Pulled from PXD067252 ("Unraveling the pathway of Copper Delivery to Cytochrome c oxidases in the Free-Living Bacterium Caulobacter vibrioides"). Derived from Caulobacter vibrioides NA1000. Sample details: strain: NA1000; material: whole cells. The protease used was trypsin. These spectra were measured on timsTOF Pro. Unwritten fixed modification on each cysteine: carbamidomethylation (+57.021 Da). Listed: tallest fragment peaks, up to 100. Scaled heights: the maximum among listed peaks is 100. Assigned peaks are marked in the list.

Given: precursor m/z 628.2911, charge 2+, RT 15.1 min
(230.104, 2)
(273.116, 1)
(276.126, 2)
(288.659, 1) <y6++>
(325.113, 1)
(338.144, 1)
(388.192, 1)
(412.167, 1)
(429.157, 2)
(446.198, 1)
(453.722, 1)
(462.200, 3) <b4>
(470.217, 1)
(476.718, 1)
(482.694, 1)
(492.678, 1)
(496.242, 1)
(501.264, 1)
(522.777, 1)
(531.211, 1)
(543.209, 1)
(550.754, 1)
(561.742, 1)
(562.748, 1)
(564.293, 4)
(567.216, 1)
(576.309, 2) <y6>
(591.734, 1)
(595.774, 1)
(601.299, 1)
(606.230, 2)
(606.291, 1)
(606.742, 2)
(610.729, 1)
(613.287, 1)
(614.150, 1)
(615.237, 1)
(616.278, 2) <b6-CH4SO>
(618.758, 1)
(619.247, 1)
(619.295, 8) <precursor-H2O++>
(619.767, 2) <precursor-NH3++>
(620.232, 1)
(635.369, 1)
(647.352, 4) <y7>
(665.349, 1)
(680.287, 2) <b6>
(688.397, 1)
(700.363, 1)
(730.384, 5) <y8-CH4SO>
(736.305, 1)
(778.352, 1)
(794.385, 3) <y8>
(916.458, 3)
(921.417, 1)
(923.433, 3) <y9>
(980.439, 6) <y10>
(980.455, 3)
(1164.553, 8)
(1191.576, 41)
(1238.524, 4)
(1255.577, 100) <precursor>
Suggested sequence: M(+15.99)KGEM(+15.99)ASGGVTR - probable, 90%
Formula: C48H86N16O19S2; Calculated monoisotopic mass: 1254.5697 Da; Precursor error: -1.6 ppm; Intensity explained: 55%; Backbone bonds with an ion: 5 of 11; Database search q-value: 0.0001; Source protein: DNA mismatch repair protein MutL (mutL, B8H173); Protein positions: 485-496